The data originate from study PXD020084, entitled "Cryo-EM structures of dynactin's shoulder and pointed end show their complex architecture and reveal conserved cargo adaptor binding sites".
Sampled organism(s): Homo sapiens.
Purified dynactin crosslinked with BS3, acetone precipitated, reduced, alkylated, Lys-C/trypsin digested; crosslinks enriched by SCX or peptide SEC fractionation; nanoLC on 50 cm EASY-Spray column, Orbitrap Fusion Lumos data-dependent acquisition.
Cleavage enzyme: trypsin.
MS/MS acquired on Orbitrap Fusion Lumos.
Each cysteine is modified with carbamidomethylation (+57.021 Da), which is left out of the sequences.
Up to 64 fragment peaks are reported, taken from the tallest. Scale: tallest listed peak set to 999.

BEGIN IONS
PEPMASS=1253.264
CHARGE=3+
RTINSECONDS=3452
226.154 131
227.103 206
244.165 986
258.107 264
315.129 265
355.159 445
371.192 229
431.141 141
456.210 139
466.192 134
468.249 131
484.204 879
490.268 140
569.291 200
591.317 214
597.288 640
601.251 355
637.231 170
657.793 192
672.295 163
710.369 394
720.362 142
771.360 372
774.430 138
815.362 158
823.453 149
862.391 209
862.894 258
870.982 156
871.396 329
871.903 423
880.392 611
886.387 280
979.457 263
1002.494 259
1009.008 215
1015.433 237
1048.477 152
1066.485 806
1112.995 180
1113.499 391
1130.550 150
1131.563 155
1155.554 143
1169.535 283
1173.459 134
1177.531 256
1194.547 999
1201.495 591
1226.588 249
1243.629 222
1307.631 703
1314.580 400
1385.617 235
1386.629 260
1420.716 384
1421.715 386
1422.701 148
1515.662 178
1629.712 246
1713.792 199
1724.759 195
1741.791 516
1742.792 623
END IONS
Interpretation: EERGEAVDEGEIAENLPEQEILIQSVCETM[Oxidation]VPK
Certainty: confident, 99%
Modified residues: oxidation on M30 | Molecular formula: C157H257N41O61S2 | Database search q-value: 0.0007 | Precursor neutral mass: 3756.770 Da
Ions assigned: 244.165 -> y2+ +PK | 490.268 -> y4+ +M[Oxidation]V | 591.317 -> y5+ +T | 720.362 -> y6+ +E | 880.392 -> y7+ +C | 979.457 -> y8+ +V | 1066.485 -> y9+ +S | 1194.547 -> y10+ +Q | 1307.631 -> y11+ +I | 1420.716 -> y12+ +L | 1009.008 -> y17++ | 601.251 -> b5+ | 672.295 -> b6+ +A | 771.360 -> b7+ +V | 886.387 -> b8+ +D | 1015.433 -> b9+ +E | 1201.495 -> b11+ +GE | 1314.580 -> b12+ +I | 657.793 -> b12++ | 1385.617 -> b13+ +A | 1741.791 -> b16+ +ENL | 871.396 -> b16++ | 1048.477 -> b19++ +PEQ | 1112.995 -> b20++ +E | 1169.535 -> b21++ +I | 226.154 -> y2-H2O+ | 1002.494 -> y9-CH4SO+ | 1130.550 -> y10-CH4SO+ | 1177.531 -> y10-NH3+ | 1243.629 -> y11-CH4SO+ | 1724.759 -> b16-NH3+ | 1713.792 -> a16+ | 227.103 -> int(PE) | 258.107 -> int(EQ) | 315.129 -> int(AEN) | 355.159 -> int(PEQ) | 371.192 -> int(QEI) | 431.141 -> int(DEGE) | 484.204 -> int(PEQE) | 597.288 -> int(PEQEI) | 710.369 -> int(PEQEIL) | 871.903 -> b16++ 13C | 1113.499 -> b20++ 13C | 1131.563 -> y10-CH4SO+ 13C | 1386.629 -> b13+ 13C | 1421.715 -> y12+ 13C | 1742.792 -> b16+ 13C